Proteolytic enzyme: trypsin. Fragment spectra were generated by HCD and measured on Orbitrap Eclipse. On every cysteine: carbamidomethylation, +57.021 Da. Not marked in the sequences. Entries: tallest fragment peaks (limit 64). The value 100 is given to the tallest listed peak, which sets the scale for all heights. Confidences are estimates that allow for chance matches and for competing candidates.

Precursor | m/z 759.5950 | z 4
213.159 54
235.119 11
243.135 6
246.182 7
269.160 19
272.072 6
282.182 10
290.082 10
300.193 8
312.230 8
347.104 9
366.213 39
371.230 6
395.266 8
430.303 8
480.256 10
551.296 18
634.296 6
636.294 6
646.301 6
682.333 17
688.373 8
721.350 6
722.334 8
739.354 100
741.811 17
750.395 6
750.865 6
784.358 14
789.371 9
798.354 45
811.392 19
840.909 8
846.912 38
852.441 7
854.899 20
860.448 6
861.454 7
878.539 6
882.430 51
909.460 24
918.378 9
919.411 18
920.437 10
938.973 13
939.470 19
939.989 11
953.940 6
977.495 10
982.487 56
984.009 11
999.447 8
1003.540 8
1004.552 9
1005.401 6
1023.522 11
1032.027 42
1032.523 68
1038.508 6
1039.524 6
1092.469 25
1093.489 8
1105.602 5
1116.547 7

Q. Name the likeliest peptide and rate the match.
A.
  KSEEEEDASKDAYIIECEGIGMANPHL (prob. 99%)

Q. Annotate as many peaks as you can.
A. 739.354 [y7+], 798.354 [b14++], 366.213 [y3+], 1092.469 [b19++], 909.460 [y9+], 854.899 [b15++], 269.160 [y2+], 551.296 [y5+], 919.411 [b16++], 682.333 [y6+], 741.811 [b13++], 480.256 [y4+], 347.104 [internal CEG], 722.334 [y7-NH3+], 852.441 [y8+], 1038.508 [y10+], 1005.401 [b9+]

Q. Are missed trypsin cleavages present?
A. No cut occurred after K1 and K10, so the count is 2.

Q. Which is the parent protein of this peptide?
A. RNA 3'-terminal phosphate cyclase (LOC100760159, A0A9J7F9S2), residues 340 to 366 (not unique: other genes encoding it, 1).

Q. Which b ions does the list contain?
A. b9, b13, b14, b15, b16 and b19.